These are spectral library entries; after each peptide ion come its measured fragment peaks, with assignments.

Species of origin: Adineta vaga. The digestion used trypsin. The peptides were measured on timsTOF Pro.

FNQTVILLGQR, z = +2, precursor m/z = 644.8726
234.125 | 0.02 "a2"
243.109 | 0.04 "internal NQ"
262.117 | 0.03 "b2"
279.146 | 0.03
326.148 | 0.03
360.199 | 0.15 "y3"
373.152 | 0.03 "b3-NH3"
390.178 | 0.05 "b3"
425.212 | 0.03
426.195 | 0.02
429.175 | 0.03
443.223 | 0.02 "internal NQTV"
446.199 | 0.04
456.186 | 0.09
457.172 | 0.03
473.214 | 0.08 "b4-H2O"
473.286 | 0.24 "y4"
474.197 | 0.07 "b4-NH3"
491.225 | 0.08 "b4"
522.254 | 0.03
528.243 | 0.05
544.289 | 0.04
546.271 | 0.02
553.816 | 0.04
555.258 | 0.04
556.238 | 0.03
562.836 | 0.04
572.282 | 0.10 "b5-H2O"
573.268 | 0.05 "b5-NH3"
586.347 | 0.03
586.367 | 0.52 "y5"
590.296 | 0.07 "b5"
594.344 | 0.03
629.349 | 0.02
636.366 | 0.05 "precursor-NH3++"
682.430 | 0.03 "y6-NH3"
685.355 | 0.07
694.319 | 0.02
699.452 | 1.00 "y6"
703.378 | 0.05 "b6"
798.520 | 0.54 "y7"
811.501 | 0.02
829.464 | 0.03
829.467 | 0.03
830.468 | 0.03
843.432 | 0.07
881.550 | 0.04 "y8-H2O"
899.568 | 0.51 "y8"
1009.610 | 0.09
1009.619 | 0.15 "y9-H2O"
1027.628 | 0.32 "y9"
1136.615 | 0.02
1141.671 | 0.02 "y10"
1142.675 | 0.03 "y10 13C"
1154.652 | 0.03
1235.681 | 0.02
1253.698 | 0.12
1271.711 | 0.09
1287.659 | 0.17
1288.600 | 0.04
1289.634 | 0.04
2396.323 | 0.02
4754.896 | 0.03
5000.000 | 0.09
Posterior probability: 0.99

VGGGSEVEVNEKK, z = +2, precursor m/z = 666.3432
241.093 | 0.03
259.105 | 0.04 "internal GGGS"
266.112 | 0.02
285.128 | 0.04
286.137 | 0.02
338.184 | 0.03
340.169 | 0.05
370.136 | 0.05
385.179 | 0.02
392.124 | 0.02
421.213 | 0.02
437.169 | 0.03
441.211 | 0.03
443.201 | 0.02
459.214 | 0.03
469.206 | 0.04 "b6-H2O"
478.754 | 0.04 "y8-H2O++"
480.254 | 0.03
487.216 | 0.09 "b6"
487.767 | 0.02 "y8++"
490.273 | 0.02
502.218 | 0.02
507.295 | 0.02
518.296 | 0.21 "y4"
529.227 | 0.02
531.779 | 0.05
542.774 | 0.03
544.254 | 0.02
551.291 | 0.06
558.292 | 0.03
559.791 | 0.09 "y10++"
567.281 | 0.04
579.296 | 0.07 "y11-H2O++"
585.283 | 0.10
598.244 | 0.03
599.291 | 0.02
600.350 | 0.03
607.800 | 0.03 "y12-H2O++"
607.817 | 0.04
608.311 | 0.02
616.256 | 0.02
616.275 | 0.02
617.362 | 0.22 "y5"
648.831 | 0.04
687.331 | 0.05 "a8"
715.334 | 0.03 "b8"
716.331 | 0.06
728.390 | 0.11 "y6-H2O"
746.404 | 0.45 "y6"
814.396 | 0.05 "b9"
827.463 | 0.04 "y7-H2O"
833.431 | 0.02
845.475 | 0.39 "y7"
929.450 | 0.02
974.510 | 0.13 "y8"
975.496 | 0.02
1061.546 | 0.13 "y9"
1118.562 | 0.09 "y10"
1175.593 | 0.32 "y11"
1215.598 | 0.02 "y12-NH3"
1232.613 | 0.68 "y12"
1235.658 | 0.02
1313.671 | 0.12
1331.683 | 1.00 "precursor"
Posterior probability: 0.99